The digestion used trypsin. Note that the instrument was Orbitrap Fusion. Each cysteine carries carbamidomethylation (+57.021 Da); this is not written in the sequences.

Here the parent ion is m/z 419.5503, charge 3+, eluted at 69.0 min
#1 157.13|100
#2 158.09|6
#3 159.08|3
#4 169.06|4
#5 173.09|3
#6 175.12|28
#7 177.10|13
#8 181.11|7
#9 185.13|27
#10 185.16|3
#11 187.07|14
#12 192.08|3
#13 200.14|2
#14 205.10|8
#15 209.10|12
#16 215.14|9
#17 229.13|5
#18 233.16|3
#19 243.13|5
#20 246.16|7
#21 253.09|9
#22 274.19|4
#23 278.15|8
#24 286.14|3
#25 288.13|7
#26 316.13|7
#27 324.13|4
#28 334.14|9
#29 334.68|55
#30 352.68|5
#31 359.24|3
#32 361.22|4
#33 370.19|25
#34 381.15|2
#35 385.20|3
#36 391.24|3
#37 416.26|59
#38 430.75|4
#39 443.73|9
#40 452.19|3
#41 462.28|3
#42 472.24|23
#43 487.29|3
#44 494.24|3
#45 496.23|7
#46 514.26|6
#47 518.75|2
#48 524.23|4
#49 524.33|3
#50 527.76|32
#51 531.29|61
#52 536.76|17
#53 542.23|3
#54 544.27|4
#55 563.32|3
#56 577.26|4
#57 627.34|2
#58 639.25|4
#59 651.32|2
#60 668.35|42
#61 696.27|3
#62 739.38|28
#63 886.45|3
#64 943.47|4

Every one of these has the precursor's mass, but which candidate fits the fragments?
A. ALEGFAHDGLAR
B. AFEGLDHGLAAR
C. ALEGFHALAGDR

The answer is A, ALEGFAHDGLAR.

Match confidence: firm
Labelled peaks:
a2 157.13
y1-NH3 158.09
internal EG-CO 159.08
internal EG-H2O 169.06
y1 175.12
internal GF-CO 177.10
internal AH-CO 181.11
b2 185.13
internal EG 187.07
internal GF 205.10
internal AH 209.10
internal LE-CO 215.14
y2-NH3 229.13
internal LE 243.13
y2 246.16
internal HD 253.09
internal DGL 286.14
internal EGF-H2O 316.13
internal AHD 324.13
internal EGF 334.14
y6++ 334.68
y3 359.24
y7++ 370.19
internal AHDG 381.15
y4 416.26
y8++ 443.73
y9++ 472.24
y5-NH3 514.26
y10-H2O++ 527.76
y5 531.29
y10++ 536.76
y6-NH3 651.32
y6 668.35
y7 739.38
y8 886.45
y9 943.47